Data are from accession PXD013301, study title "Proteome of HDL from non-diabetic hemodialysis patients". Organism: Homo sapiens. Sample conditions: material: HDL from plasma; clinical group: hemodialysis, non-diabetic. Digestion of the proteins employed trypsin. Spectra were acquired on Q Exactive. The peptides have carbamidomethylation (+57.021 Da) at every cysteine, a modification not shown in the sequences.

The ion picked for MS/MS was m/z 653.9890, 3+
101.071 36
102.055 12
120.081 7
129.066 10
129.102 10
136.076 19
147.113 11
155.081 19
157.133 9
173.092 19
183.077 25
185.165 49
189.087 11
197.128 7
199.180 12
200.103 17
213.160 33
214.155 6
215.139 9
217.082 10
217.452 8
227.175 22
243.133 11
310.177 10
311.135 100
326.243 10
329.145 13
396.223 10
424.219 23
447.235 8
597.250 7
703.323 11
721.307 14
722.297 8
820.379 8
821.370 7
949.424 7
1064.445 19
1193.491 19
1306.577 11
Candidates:
- EAQLLVIEN[Deamidated]EVCNHYK, firm, 98%
PTMs: deamidation on N9; Mass error: +2.2 ppm; Cleavages seen: 11 of 15; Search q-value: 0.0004; Protein: Apolipoprotein(a) (LPA, P08519); Organism: Homo sapiens; Neutral mass: 1958.945 Da; Order taken from the database: E1-Q3, C12-N13
Ion assignments:
b3-H2O 311.135
int. LV-CO 185.165
Imm-Q 101.071
int. LV 213.160
b2-H2O 183.077
b4-H2O 424.219
int. LL 227.175
a2 173.092
y9 1193.491
y8 1064.445
Imm-Y 136.076
int. AQ 200.103
y5 721.307
b3 329.145
int. LL-CO 199.180
a1 102.055
y1 147.113
int. IE 243.133
y11^2 703.323
y10 1306.577
y1-H2O 129.102
y2 310.177
int. LLV 326.243
int. IE-CO 215.139
y6 820.379
y3 447.235
y9^2 597.250
y7 949.424